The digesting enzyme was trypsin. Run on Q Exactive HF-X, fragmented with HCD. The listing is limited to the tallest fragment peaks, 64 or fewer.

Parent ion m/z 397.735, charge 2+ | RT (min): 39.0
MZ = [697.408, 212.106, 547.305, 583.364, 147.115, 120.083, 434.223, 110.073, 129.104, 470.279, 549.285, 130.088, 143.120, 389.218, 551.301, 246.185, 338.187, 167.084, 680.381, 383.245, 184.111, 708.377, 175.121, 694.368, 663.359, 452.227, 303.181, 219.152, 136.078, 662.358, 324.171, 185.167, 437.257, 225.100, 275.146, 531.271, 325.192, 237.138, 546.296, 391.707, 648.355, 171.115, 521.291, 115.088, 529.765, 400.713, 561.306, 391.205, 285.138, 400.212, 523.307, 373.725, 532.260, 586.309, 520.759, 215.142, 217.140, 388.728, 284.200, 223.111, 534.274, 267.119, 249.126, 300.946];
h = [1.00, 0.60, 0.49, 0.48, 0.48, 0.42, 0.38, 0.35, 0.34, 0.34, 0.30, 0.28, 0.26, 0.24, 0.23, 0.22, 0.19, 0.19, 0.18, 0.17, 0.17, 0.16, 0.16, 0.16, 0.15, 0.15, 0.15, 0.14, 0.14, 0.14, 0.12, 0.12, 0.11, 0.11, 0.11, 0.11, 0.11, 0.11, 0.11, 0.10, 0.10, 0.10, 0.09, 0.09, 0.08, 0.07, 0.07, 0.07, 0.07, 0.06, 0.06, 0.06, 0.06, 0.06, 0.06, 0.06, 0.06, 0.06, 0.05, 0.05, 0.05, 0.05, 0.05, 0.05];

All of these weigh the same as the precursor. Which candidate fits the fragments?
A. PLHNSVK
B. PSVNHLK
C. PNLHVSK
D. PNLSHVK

PNLSHVK, listed as D. The b and y ion matches total 6 for A, 3 for B, 8 for C and 11 for D.

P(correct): 99%
Peaks accounted for:
y6	697.408
b2	212.106
y5	583.364
y1	147.115
immonium H	110.073
y1-H2O	129.104
y4	470.279
b5	549.285
y1-NH3	130.088
precursor-NH3 2+	389.218
y2	246.185
int(LSH)	338.187
y6-NH3	680.381
y3	383.245
a2	184.111
int(SHV)	324.171
int(LSHV)	437.257
int(SH)	225.100
b5 2+	275.146
b5-H2O	531.271
b3	325.192
int(HV)	237.138
b6	648.355
a5	521.291
b5-NH3	532.260
precursor-H2O 2+	388.728